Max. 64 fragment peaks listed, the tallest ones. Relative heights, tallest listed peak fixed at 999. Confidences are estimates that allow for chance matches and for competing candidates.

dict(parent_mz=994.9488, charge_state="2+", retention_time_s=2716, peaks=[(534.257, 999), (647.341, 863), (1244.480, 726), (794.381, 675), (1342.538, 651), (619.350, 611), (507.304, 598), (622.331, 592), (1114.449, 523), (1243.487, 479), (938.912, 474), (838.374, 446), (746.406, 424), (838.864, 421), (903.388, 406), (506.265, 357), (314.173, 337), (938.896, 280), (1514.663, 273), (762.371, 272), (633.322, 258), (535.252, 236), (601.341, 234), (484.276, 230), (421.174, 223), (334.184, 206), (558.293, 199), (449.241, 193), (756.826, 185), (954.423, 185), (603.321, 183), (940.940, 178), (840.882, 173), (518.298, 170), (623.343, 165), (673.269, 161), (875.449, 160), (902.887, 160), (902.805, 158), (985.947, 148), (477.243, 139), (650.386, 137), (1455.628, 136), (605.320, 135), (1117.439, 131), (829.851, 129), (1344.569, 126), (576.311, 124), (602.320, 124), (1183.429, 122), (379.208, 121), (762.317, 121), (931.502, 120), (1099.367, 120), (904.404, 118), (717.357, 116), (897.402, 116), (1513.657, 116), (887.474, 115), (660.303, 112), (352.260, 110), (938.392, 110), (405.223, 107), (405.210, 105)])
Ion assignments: y3 +FGR at 379.21 | y4 +K at 507.30 | y5 +D at 622.33 | y7 +GD at 794.38 | y8 +C(cam) at 954.42 | y9 +C(cam) at 1114.45 | y10 +E at 1243.49 | y11 +V at 1342.54 | y12 +I at 1455.63 | y13 2+ +G at 756.83 | y14 2+ +Y at 838.37 | y15 2+ +E at 902.89 | y16 2+ +A at 938.39 | b3 +IAE at 314.17 | b4 +Y at 477.24 | b5 +G at 534.26 | b6 +I at 647.34 | b7 +V at 746.41 | b8 +E at 875.45 | y14-NH3 2+ at 829.85 | a4 at 449.24 | a5 at 506.27 | a6 at 619.35 | parent-H2O 2+ at 985.95 | internal-AEYG at 421.17 | y10 M+1 at 1244.48
Likeliest peptide: IAEYGIVEC(cam)C(cam)GDDKFGR
Match confidence: near certain
Elemental formula: C84H129N23O29S2; Precursor error: +3.1 ppm; Precursor neutral mass: 1987.883 Da; Order taken from the database: G11-D12, F15-R17

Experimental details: The sample comes from Adineta vaga. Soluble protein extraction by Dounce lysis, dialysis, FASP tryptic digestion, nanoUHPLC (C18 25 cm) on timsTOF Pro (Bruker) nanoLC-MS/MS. Sample details: material: whole animal soluble protein extract. The proteins were cleaved with trypsin. Mass spectrometer used: timsTOF Pro.